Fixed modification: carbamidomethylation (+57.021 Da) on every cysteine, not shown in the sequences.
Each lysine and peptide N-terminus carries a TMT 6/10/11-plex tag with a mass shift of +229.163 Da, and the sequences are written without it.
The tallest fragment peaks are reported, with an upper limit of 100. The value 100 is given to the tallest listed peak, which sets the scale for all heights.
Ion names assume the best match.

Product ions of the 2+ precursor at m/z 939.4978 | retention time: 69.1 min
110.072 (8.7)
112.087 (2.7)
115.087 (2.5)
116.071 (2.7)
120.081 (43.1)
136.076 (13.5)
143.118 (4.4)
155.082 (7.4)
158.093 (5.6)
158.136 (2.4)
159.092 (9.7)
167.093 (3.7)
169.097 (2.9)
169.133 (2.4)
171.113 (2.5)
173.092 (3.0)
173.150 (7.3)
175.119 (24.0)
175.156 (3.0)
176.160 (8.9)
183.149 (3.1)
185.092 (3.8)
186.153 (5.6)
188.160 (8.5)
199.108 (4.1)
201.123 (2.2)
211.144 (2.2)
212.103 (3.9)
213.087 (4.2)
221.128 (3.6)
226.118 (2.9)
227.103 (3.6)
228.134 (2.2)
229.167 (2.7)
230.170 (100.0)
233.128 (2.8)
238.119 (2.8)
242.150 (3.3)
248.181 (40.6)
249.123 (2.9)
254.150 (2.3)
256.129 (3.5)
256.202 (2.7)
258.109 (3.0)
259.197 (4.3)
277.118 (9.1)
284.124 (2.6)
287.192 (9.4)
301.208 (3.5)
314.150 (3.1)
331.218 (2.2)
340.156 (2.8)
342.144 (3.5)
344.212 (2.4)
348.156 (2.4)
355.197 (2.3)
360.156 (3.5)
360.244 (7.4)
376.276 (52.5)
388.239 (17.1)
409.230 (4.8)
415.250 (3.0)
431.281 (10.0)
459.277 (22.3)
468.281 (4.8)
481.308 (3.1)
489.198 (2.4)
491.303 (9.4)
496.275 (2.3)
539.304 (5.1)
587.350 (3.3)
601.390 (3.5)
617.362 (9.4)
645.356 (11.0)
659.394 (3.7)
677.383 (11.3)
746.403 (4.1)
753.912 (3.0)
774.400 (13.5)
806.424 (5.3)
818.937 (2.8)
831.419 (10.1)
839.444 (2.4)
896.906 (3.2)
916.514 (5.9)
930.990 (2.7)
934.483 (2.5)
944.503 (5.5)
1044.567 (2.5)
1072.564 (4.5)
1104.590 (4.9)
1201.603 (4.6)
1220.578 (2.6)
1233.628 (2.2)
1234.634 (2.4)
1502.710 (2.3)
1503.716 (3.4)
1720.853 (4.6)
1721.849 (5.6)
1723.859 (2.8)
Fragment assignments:
- y1, 376.28
- y2, 491.30
- y3, 677.38
- y4, 806.42
- y5, 934.48
- y7, 1104.59
- y8, 1233.63
- b1, 287.19
- b2, 388.24
- b3, 459.28
- b4, 645.36
- b5, 774.40
- b6, 831.42
- b7, 944.50
- b8, 1072.56
- b9, 1201.60
- b11, 1502.71
- a1, 259.20
- a2, 360.24
- a3, 431.28
- a4, 617.36
- a5, 746.40
- a7, 916.51
- a8, 1044.57
- W immonium, 159.09
- cleaved tag, 230.17
- y8 13C, 1234.63
- b11 13C, 1503.72
Call: GTAWEGLQEWDK, probability 99%
Mods: only the fixed ones
Precursor error: +4.5 ppm
Share of listed intensity explained: 48%
Bonds covered: 11 of 11
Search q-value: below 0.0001
Neutral mass: 1876.981 Da
Residues whose order the peaks leave open: none

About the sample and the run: Organism of origin: Synechococcus elongatus PCC 7942 = FACHB-805. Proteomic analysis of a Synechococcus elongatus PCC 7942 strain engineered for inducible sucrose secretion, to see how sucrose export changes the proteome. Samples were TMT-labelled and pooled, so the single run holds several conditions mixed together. Experimental condition: strain: PCC 7942. The sample was digested using trypsin. Data acquired on Q Exactive HF.